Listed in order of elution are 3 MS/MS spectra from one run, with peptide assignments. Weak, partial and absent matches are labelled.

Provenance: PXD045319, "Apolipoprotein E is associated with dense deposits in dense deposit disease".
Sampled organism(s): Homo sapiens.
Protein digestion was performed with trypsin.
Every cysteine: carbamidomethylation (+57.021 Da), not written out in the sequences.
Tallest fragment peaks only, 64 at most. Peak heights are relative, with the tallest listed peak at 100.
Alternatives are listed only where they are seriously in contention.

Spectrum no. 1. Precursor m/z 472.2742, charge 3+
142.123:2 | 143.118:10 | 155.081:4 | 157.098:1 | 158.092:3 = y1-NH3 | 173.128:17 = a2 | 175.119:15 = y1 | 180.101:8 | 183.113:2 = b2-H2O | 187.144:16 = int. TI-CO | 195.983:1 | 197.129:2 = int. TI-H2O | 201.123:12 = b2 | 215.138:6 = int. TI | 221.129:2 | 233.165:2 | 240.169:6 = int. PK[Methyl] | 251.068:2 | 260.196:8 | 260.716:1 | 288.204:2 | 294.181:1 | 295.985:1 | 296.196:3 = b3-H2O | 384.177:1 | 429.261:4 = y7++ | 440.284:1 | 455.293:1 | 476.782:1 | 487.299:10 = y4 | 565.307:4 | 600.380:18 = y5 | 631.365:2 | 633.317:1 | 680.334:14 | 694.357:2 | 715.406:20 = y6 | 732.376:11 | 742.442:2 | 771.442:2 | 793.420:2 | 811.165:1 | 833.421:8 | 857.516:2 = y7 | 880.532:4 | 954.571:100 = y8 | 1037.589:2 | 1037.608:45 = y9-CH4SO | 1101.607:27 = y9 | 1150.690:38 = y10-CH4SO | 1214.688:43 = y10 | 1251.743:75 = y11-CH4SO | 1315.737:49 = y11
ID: VTIM[Oxidation]PK[Methyl]DIQLAR - 0.90
Explained intensity: 83%; Bond coverage: 9 of 11; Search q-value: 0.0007; Precursor neutral mass: 1413.801 Da

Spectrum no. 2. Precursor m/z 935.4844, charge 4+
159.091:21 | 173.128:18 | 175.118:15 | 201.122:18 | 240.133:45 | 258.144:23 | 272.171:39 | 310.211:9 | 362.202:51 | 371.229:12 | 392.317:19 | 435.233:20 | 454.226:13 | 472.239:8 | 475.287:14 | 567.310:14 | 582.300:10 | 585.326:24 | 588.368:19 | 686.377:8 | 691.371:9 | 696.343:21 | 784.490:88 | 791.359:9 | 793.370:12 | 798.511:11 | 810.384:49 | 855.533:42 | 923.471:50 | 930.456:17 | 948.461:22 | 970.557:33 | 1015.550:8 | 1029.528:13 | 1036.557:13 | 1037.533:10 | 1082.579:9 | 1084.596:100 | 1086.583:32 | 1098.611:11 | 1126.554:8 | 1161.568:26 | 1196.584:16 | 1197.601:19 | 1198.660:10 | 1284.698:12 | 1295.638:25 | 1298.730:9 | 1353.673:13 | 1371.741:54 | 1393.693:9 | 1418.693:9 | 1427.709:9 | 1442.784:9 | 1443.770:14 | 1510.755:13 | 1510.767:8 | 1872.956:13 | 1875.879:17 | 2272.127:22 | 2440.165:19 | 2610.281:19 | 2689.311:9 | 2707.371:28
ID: not identified
Precursor neutral mass: 3737.908 Da

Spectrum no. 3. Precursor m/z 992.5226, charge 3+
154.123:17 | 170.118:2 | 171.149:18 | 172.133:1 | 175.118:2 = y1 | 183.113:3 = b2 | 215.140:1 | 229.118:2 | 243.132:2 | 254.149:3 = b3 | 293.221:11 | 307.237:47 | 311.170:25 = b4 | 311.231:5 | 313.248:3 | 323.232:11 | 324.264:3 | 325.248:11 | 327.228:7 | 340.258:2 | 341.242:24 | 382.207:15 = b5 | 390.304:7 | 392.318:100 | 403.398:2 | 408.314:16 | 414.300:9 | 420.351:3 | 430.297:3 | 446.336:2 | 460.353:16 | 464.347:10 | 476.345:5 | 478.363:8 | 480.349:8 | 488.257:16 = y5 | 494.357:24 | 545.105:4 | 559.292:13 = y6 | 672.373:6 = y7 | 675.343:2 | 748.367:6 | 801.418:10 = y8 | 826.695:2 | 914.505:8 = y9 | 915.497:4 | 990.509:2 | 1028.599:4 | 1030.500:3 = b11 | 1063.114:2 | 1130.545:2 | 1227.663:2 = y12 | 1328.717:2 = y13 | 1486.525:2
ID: [Delta:H(2)C(2)]-VGAGAPVYM[Oxidation]AAVLEYLTAEILELAGNAAR - 0.30; alternatively [Delta:H(2)C(2)]-VGAGAP[Oxidation]VYMAAVLEYLTAEILELAGNAAR - 0.10
Precursor neutral mass: 2974.546 Da